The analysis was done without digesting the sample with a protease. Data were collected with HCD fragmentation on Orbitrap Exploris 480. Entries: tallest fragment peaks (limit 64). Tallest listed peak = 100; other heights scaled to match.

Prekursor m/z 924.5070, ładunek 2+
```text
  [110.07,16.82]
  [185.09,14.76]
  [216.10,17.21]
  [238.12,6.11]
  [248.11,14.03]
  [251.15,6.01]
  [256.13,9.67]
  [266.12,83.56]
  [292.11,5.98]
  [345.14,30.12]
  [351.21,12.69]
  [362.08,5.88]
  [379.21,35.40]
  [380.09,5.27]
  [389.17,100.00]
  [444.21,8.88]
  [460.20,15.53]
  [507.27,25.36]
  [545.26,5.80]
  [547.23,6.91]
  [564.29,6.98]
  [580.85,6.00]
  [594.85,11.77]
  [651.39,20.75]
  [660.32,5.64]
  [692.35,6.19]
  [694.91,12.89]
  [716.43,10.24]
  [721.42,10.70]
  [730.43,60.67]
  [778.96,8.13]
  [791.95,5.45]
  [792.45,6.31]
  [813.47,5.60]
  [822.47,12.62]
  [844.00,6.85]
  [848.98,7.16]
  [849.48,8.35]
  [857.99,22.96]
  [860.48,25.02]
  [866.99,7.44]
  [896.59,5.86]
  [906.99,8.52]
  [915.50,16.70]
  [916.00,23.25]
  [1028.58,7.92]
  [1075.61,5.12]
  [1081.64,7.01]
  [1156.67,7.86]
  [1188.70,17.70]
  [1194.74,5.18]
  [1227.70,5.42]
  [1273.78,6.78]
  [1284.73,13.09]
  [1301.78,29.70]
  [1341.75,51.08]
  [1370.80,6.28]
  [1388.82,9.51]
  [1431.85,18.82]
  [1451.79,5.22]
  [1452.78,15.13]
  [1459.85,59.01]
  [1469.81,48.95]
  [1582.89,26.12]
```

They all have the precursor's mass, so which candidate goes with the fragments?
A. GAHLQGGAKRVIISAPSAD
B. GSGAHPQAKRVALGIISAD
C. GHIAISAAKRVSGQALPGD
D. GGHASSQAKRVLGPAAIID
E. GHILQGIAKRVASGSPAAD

A. Matched b and y ions stand at 31 for A, 4 for B, 4 for C, 1 for D and 5 for E.

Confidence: 99%
Interpreted peaks:
| m/z | ion |
|---|---|
| 110.07 | imm(H) |
| 185.09 | internal PS |
| 238.12 | internal SAP-H2O |
| 248.11 | b3-H2O+ |
| 251.15 | internal HL |
| 256.13 | internal SAP |
| 266.12 | b3+ |
| 292.11 | y3+ |
| 351.21 | a4+ |
| 379.21 | b4+ |
| 389.17 | y4+ |
| 460.20 | y5+ |
| 507.27 | b5+ |
| 547.23 | y6+ |
| 564.29 | b6+ |
| 594.85 | b12++ |
| 651.39 | b13++ |
| 660.32 | y7+ |
| 692.35 | b8+ |
| 694.91 | b14++ |
| 721.42 | b15-H2O++ |
| 730.43 | b15++ |
| 778.96 | b16++ |
| 791.95 | y16++ |
| 792.45 | y16++ M+1 |
| 813.47 | b17-H2O++ |
| 822.47 | b17++ |
| 848.98 | b18-H2O++ |
| 849.48 | b18-NH3++ |
| 857.99 | b18++ |
| 860.48 | y17++ |
| 915.50 | parent-H2O++ |
| 916.00 | parent-NH3++ |
| 1028.58 | y10+ |
| 1075.61 | b11+ |
| 1156.67 | y11+ |
| 1188.70 | b12+ |
| 1227.70 | y12+ |
| 1273.78 | a13+ |
| 1284.73 | y13+ |
| 1301.78 | b13+ |
| 1341.75 | y14+ |
| 1370.80 | b14-H2O+ |
| 1388.82 | b14+ |
| 1431.85 | a15+ |
| 1451.79 | y15-H2O+ |
| 1452.78 | y15-NH3+ |
| 1459.85 | b15+ |
| 1469.81 | y15+ |
| 1582.89 | y16+ |